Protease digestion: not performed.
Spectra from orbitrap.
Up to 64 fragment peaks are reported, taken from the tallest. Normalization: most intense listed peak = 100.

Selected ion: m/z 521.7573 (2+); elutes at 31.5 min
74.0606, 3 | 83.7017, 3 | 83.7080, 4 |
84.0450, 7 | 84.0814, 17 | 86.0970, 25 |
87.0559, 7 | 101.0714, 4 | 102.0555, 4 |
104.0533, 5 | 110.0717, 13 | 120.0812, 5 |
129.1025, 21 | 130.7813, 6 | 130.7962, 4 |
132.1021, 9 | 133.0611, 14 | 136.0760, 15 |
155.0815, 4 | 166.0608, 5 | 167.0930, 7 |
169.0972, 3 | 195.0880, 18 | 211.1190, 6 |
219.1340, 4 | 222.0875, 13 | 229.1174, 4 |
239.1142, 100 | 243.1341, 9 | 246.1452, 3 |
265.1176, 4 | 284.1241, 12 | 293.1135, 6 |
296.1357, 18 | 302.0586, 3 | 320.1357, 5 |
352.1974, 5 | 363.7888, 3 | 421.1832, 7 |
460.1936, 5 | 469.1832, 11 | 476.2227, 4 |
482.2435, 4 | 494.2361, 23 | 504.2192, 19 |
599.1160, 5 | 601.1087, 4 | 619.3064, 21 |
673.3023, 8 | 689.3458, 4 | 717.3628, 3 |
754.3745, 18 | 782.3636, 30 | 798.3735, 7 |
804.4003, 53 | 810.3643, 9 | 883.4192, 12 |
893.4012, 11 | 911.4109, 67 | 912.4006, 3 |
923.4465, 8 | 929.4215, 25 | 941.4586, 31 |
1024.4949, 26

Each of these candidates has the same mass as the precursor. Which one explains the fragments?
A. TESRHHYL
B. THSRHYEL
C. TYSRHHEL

Result: B, THSRHYEL. Per candidate, the matched b and y ions number 3 for A, 9 for B and 5 for C.

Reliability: very high
Interpreted peaks: [(239.1142, "b2"), (911.4109, "b7"), (804.4003, "y6"), (941.4586, "y7"), (782.3636, "b6"), (86.0970, "imm. L/I"), (619.3064, "b5"), (754.3745, "a6"), (136.0760, "imm. Y"), (110.0717, "imm. H"), (883.4192, "a7"), (893.4012, "b7-H2O"), (243.1341, "y2-H2O"), (132.1021, "y1"), (923.4465, "y7-H2O"), (84.0450, "imm. E-H2O"), (211.1190, "a2"), (293.1135, "internal YE"), (482.2435, "b4"), (102.0555, "imm. E"), (265.1176, "internal YE-CO"), (717.3628, "y5"), (74.0606, "a1")]